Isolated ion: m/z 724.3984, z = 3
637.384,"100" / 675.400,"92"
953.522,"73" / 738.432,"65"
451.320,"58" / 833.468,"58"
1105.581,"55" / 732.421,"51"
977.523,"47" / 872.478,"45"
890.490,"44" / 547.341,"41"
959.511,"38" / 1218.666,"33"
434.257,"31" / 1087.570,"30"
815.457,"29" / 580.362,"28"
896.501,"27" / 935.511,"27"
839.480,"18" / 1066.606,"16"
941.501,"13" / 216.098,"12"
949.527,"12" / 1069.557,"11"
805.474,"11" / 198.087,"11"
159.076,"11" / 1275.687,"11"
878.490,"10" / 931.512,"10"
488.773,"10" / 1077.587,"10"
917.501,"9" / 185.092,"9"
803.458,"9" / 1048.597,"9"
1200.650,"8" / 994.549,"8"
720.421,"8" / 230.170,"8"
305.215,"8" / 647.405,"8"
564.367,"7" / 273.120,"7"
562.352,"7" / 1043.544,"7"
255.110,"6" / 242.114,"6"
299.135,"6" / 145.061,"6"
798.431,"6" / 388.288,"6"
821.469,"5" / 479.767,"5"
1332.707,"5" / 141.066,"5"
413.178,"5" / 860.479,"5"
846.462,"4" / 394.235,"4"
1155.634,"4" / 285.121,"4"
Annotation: 451.320: y1; 580.362: y2; 637.384: y3; 738.432: y4; 839.480: y5; 896.501: y6; 953.522: y7; 1066.606: y8; 434.257: b1; 547.341: b2; 675.400: b3; 732.421: b4; 833.468: b5; 890.490: b6; 977.523: b7; 1105.581: b8; 1218.666: b9; 1275.687: b10; 1332.707: b11; 562.352: y2-H2O; 720.421: y4-H2O; 821.469: y5-H2O; 878.490: y6-H2O; 935.511: y7-H2O; 1048.597: y8-H2O; 815.457: b5-H2O; 872.478: b6-H2O; 959.511: b7-H2O; 1087.570: b8-H2O; 1200.650: b9-H2O; 647.405: a3; 805.474: a5; 949.527: a7; 1077.587: a8; 141.066: int GT-H2O; 145.061: int GS; 159.076: int GT; 198.087: int SQ-H2O; 216.098: int SQ; 255.110: int GSQ-H2O; 273.120: int GSQ; 305.215: tag ion
Top candidate: (tmtpro)-ELQGTGSQLGGTTGEK(tmtpro) (0.99)
Explained intensity: 88%; Bonds covered: 15 of 15; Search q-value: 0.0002; Protein's organism: Rattus norvegicus; Observed mass: 2170.173 Da

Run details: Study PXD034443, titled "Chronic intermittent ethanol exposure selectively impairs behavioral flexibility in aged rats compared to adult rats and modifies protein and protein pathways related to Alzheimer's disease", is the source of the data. Organism of origin: Rattus norvegicus. Proteolytic enzyme: trypsin. MS/MS acquired on Q Exactive HF.